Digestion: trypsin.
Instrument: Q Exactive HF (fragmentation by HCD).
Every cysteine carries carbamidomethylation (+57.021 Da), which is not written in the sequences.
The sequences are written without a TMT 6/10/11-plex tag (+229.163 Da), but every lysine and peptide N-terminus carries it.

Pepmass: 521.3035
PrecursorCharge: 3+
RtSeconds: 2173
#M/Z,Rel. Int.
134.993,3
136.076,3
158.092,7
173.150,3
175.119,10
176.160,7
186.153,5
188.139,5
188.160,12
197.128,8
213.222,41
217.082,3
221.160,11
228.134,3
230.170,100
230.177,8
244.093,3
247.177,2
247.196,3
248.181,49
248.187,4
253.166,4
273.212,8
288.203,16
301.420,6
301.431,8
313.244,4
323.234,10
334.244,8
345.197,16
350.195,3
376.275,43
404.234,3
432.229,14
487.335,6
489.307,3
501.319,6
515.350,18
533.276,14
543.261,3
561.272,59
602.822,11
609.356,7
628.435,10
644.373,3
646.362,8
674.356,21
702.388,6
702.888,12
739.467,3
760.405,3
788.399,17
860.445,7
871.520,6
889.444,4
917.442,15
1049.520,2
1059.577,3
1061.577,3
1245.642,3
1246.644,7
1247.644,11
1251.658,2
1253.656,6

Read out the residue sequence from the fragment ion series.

The precursor appears at m/z 521.3035 with charge 3+; its neutral mass is 1560.889 Da.

b ions: N-terminus first, starting mass one proton (1.007):
b1 345.197: +344.190 = D with the terminal +229.16
b2 432.229: +87.032 = S
b3 561.272: +129.043 = E
b4 674.356: +113.084 = L/I
b5 788.399: +114.043 = N
b6 917.442: +129.043 = E
The gap from the last b ion to the whole peptide (MH+, less water) is 626.44, which corresponds to a stretch of undetermined residues

From these steps alone: DSELNE(626.44 Da). Mass does not tell L from I, so L stands for either.

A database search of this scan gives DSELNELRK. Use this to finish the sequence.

626.44 = LRK(tmt) (calculated 626.443)
Calculated mass 1560.888 Da; observed 1560.889 Da.

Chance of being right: 0.99
Annotated peaks: 376.28 (y1), 323.23 (y3 2+), 501.32 (y6 2+), 609.36 (y8 2+), 345.20 (b1), 432.23 (b2), 561.27 (b3), 674.36 (b4), 788.40 (b5), 917.44 (b6), 515.35 (y2-NH3), 628.44 (y3-NH3), 871.52 (y5-NH3), 543.26 (b3-H2O), 404.23 (a2), 533.28 (a3), 646.36 (a4), 760.41 (a5), 889.44 (a6), 230.17 (whole tag)